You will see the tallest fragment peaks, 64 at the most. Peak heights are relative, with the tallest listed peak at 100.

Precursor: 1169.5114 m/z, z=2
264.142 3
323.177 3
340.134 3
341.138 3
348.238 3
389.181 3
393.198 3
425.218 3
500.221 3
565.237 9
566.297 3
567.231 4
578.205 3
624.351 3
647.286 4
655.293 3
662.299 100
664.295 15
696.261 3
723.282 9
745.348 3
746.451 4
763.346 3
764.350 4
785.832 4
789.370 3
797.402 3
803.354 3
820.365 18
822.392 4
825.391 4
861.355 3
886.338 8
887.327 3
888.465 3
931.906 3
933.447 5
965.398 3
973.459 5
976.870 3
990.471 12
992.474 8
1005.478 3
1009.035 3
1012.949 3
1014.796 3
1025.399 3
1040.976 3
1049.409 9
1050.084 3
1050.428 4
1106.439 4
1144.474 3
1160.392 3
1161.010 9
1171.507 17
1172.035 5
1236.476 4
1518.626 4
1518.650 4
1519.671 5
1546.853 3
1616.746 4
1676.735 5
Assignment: NYMDAQYYGEIGIGTPPQC[+71.0371]F (0.99)
Monoisotopic mass: 2337.0082 Da
Species: Homo sapiens
Measured neutral mass: 2337.008 Da
Termini: one end was not made by the enzyme
Fragment assignments:
340.134: y2
565.237: y4
662.299: y5
723.282: b6
745.348: y6-H2O
763.346: y6
803.354: y7-NH3
820.365: y7
886.338: b7
933.447: y8
973.459: y9-NH3
990.471: y9
1049.409: b8
1106.439: b9
1161.010: p-NH3(2+)
1518.650: b13
1676.735: b15

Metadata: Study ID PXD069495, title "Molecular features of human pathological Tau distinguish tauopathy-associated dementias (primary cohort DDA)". Species sampled: Homo sapiens. Recorded for this sample: material: cerebral cortex; clinical group: Alzheimer disease; extract: sarkosyl-insoluble fraction. Protease for the digest: trypsin. Analysis was carried out on timsTOF Pro.